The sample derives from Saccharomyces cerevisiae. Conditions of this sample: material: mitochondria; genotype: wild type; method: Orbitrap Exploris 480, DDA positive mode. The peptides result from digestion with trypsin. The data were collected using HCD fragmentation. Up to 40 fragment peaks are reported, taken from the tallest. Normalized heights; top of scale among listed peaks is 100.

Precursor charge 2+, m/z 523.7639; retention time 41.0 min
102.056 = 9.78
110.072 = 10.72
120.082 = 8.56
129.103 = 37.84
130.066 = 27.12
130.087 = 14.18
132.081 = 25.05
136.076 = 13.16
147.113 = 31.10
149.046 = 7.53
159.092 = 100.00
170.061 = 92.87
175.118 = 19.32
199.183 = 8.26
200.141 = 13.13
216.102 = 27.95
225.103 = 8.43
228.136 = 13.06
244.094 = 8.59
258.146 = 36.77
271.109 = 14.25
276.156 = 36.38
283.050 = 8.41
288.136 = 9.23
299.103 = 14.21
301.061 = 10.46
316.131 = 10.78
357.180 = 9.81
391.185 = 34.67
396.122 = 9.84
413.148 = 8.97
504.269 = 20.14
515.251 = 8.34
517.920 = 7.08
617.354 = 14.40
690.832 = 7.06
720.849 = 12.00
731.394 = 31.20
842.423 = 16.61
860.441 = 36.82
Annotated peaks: imm. W (159.092); y1-H2O (129.103); y7 (860.441); y2-H2O (258.146); y2 (276.156); y3 (391.185); y6 (731.394); y1 (147.113); y4 (504.269); y7-H2O (842.423); y5 (617.354); y1-NH3 (130.087); int(NL-CO) (200.141); int(NL) (228.136); b2 (316.131); int(ENL) (357.180); imm. E (102.056); a2 (288.136); b3-NH3 (413.148); int(EN) (244.094); p-NH3++ (515.251)
Sequences that fit: {"WENLIDEK": "99%"}
Mods: none
Cleavages seen: 7 of 7
Source protein: Small ribosomal subunit protein mS29 (RSM23, Q01163)
Position in protein: 422-429
Taxon: Saccharomyces cerevisiae